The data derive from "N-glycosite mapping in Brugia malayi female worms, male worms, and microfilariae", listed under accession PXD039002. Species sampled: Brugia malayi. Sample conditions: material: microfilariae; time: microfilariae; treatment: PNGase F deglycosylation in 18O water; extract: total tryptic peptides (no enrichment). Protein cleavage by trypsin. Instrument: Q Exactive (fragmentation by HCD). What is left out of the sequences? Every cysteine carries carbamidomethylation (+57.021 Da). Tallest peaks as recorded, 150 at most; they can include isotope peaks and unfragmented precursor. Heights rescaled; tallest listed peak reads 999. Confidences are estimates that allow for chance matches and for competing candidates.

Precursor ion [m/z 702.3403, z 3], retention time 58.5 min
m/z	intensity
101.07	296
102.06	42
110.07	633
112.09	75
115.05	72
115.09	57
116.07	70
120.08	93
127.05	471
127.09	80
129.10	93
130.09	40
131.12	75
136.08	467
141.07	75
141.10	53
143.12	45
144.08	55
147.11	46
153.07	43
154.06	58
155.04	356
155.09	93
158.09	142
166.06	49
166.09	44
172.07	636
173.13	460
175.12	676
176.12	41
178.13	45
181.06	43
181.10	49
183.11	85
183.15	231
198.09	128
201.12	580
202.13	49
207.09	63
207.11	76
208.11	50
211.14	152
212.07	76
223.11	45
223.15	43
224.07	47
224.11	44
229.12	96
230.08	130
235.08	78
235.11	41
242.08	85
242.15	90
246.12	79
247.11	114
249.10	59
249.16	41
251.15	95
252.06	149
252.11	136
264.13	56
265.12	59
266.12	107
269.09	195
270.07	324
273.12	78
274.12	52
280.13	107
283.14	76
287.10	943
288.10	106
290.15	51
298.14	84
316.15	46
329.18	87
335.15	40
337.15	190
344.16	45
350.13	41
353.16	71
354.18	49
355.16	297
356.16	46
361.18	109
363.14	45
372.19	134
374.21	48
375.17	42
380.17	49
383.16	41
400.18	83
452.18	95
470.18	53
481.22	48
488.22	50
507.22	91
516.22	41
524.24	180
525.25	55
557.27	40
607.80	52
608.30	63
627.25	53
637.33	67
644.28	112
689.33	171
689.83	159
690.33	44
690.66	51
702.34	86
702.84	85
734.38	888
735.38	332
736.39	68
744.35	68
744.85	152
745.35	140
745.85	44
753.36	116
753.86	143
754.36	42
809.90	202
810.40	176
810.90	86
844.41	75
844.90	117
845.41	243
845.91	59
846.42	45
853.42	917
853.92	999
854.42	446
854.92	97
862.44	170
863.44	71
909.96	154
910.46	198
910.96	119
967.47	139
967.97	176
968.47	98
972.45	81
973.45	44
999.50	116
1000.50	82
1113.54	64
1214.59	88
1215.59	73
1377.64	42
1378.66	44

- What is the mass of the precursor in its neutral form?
  By the relation M = (m/z − 1.00728) × 3, M is 2103.999 Da.

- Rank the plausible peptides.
  GNDISLQYTNHQPIYADR
Confidence: very strong

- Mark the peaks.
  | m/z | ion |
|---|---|
| 101.07 | immonium Q |
| 110.07 | immonium H |
| 112.09 | immonium R-NH3 |
| 136.08 | immonium Y |
| 144.08 | a2 |
| 154.06 | b2-H2O |
| 155.04 | b2-NH3 |
| 158.09 | y1-NH3 |
| 172.07 | b2 |
| 173.13 | int IS-CO |
| 175.12 | y1 |
| 176.12 | y1 iso1 |
| 181.10 | y3 2+ |
| 183.11 | int IS-H2O |
| 183.15 | int PI-CO |
| 201.12 | int IS |
| 202.13 | int IS iso1 |
| 207.11 | int YA-CO |
| 211.14 | int PI |
| 224.11 | int NH-CO |
| 229.12 | int DI |
| 230.08 | int ND |
| 235.11 | int YA |
| 242.15 | int LQ |
| 247.11 | int YT-H2O |
| 252.11 | int NH |
| 265.12 | int YT |
| 266.12 | int HQ |
| 269.09 | b3-H2O |
| 270.07 | b3-NH3 |
| 273.12 | y2-NH3 |
| 287.10 | b3 |
| 288.10 | b3 iso1 |
| 290.15 | y2 |
| 298.14 | int DIS-H2O |
| 316.15 | int DIS |
| 329.18 | int SLQ |
| 335.15 | int TNH-H2O |
| 344.16 | y3-NH3 |
| 350.13 | int YAD |
| 353.16 | int TNH |
| 361.18 | y3 |
| 372.19 | a4 |
| 374.21 | int PIY |
| 380.17 | int NHQ |
| 383.16 | b4-NH3 |
| 400.18 | b4 |
| 470.18 | b5-NH3 |
| 481.22 | int TNHQ |
| 507.22 | y4-NH3 |
| 516.22 | int YTNH |
| 524.24 | y4 |
| 525.25 | y4 iso1 |
| 557.27 | y9 2+ |
| 607.80 | y10 2+ |
| 608.30 | y10 2+ iso1 |
| 637.33 | y5 |
| 689.33 | y11 2+ |
| 689.83 | y11 2+ iso1 |
| 690.33 | y11 2+ iso2 |
| 702.34 | precursor 3+ |
| 734.38 | y6 |
| 735.38 | y6 iso1 |
| 736.39 | y6 iso2 |
| 744.35 | y12-H2O 2+ |
| 744.85 | y12-NH3 2+ |
| 745.35 | y12-NH3 2+ iso1 |
| 745.85 | y12-NH3 2+ iso2 |
| 753.36 | y12 2+ |
| 753.86 | y12 2+ iso1 |
| 754.36 | y12 2+ iso2 |
| 809.90 | y13 2+ |
| 810.40 | y13 2+ iso1 |
| 810.90 | y13 2+ iso2 |
| 844.41 | y14-H2O 2+ |
| 844.90 | y14-NH3 2+ |
| 845.41 | y7-NH3 |
| 853.42 | y14 2+ |
| 853.92 | y14 2+ iso1 |
| 854.42 | y14 2+ iso2 |
| 854.92 | y14 2+ iso3 |
| 862.44 | y7 |
| 863.44 | y7 iso1 |
| 909.96 | y15 2+ |
| 910.46 | y15 2+ iso1 |
| 910.96 | y15 2+ iso2 |
| 967.47 | y16 2+ |
| 967.97 | y16 2+ iso1 |
| 968.47 | y16 2+ iso2 |
| 999.50 | y8 |
| 1000.50 | y8 iso1 |
| 1113.54 | y9 |
| 1214.59 | y10 |
| 1215.59 | y10 iso1 |
| 1377.64 | y11 |
| 1378.66 | y11 iso1 |

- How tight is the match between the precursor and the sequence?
  That is an error of +0.8 ppm, since the calculated m/z is 702.3397.